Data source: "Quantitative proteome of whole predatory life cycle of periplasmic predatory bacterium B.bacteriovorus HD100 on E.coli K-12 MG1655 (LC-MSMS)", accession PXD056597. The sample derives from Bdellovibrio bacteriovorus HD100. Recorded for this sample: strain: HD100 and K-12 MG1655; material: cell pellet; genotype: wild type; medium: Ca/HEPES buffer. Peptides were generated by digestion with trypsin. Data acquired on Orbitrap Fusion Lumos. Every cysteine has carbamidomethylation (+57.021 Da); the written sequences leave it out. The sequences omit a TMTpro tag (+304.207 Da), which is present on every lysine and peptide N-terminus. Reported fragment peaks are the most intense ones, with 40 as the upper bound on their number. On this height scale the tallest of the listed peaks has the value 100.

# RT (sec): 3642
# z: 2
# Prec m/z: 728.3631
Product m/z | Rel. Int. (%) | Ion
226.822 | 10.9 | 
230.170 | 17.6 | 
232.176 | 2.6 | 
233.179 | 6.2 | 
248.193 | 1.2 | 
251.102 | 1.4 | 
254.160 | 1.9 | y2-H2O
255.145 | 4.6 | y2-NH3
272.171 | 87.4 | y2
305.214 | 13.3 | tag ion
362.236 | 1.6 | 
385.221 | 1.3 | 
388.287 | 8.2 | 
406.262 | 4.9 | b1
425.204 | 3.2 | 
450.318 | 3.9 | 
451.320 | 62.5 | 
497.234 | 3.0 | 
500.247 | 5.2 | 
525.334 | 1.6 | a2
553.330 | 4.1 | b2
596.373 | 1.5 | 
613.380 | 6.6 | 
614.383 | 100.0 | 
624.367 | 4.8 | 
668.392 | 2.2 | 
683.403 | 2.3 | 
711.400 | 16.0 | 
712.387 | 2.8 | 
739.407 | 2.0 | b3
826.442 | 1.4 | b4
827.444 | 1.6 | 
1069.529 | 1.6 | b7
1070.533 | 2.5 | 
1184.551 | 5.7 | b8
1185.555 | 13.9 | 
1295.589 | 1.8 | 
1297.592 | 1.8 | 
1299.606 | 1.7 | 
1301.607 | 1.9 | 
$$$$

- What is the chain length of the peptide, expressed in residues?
  Peptide length = 10 residues.

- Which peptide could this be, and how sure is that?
  TFWSGADDPR (99%)

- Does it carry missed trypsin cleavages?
  There are none.

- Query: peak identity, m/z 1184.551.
  The peak at m/z 1184.551 is b8: the first 8 residues (TFWSGADD), charge 1+.

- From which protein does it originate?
  DUF1266 domain-containing protein (Bd3309, Q6MI61), residues 225 to 234.